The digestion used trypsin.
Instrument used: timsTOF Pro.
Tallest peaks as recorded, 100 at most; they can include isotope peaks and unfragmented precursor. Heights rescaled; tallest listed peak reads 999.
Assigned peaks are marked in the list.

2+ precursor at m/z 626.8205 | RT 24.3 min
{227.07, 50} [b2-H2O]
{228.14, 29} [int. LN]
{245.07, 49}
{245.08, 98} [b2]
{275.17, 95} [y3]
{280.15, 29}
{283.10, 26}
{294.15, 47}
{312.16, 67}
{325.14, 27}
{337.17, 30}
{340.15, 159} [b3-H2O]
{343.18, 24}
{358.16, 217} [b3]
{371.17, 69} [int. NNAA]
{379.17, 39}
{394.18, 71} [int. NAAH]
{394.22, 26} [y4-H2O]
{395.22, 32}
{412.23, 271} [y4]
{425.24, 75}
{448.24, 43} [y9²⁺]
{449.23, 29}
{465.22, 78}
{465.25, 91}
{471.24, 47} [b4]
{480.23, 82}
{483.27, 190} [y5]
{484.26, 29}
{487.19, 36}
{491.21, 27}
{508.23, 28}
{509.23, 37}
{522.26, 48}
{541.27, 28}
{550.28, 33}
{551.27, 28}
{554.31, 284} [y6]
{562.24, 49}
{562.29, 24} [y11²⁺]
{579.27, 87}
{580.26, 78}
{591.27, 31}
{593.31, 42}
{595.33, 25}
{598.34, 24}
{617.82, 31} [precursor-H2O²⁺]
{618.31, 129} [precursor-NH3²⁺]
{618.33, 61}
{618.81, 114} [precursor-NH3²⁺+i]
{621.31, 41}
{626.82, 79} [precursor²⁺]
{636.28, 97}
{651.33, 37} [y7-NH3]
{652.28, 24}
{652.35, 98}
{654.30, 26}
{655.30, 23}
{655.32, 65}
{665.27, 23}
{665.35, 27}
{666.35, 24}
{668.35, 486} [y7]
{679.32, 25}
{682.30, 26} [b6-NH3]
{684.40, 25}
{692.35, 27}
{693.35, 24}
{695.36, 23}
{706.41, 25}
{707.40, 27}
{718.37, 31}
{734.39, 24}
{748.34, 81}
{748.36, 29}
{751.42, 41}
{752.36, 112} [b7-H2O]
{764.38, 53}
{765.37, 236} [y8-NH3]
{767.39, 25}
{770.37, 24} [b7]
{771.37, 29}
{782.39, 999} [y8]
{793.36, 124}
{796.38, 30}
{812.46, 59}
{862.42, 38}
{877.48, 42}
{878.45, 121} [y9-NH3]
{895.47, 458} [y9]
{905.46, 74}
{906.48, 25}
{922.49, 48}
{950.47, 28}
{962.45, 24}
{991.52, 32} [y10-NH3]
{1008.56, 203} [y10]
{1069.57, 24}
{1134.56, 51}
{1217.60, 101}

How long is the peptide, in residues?
12 amino acid residues.

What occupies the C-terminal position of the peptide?
Lysine, written K.

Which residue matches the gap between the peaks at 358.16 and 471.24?
That is a gap of 113.08, so it matches leucine or isoleucine (L/I) (residue mass 113.08).

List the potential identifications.
EDLLNNAAHAGK
Conf.: very high, 99%
Lower-ranked matches: nothing close

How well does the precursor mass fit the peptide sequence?
Compared with the calculated m/z (626.8177), the error amounts to +4.5 ppm.